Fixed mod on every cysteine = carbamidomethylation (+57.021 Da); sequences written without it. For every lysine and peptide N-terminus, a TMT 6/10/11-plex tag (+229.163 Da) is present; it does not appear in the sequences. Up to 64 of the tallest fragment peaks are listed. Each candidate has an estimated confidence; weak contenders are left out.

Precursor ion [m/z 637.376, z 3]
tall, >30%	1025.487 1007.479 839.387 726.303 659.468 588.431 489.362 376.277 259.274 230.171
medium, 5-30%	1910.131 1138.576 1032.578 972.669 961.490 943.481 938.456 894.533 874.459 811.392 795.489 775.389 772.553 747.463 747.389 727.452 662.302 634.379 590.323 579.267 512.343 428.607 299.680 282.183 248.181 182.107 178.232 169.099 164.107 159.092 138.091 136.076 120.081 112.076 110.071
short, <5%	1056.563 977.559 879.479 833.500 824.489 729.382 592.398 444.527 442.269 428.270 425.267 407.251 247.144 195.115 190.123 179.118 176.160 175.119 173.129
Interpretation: SM(+15.99)DM(+15.99)IVSILAVLK (confidence 99%)
Molecular formula: C79[13C]8H154N16[15N]2O24S2; Theoretical neutral mass: 1909.1034 Da; Explained intensity: 61%; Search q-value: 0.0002
Annotated peaks:
230.171	tag ion
376.277	y1
489.362	y2
579.267	b3
588.431	y3
659.468	y4
662.302	b4-CH4SO
726.303	b4
772.553	y5
775.389	b5-CH4SO
811.392	a5
839.387	b5
874.459	b6-CH4SO
938.456	b6
961.490	b7-CH4SO
972.669	y7
1007.479	b7-H2O
1025.487	b7
1138.576	b8

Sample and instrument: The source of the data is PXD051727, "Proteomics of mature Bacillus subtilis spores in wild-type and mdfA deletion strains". Species: Bacillus subtilis PY79. The sample: strain: PY79; material: mature spores; extract: high pH reversed-phase peptide fraction; fraction: 7. The protein sample was treated with trypsin for digestion. The mass spectrometer was Orbitrap Fusion.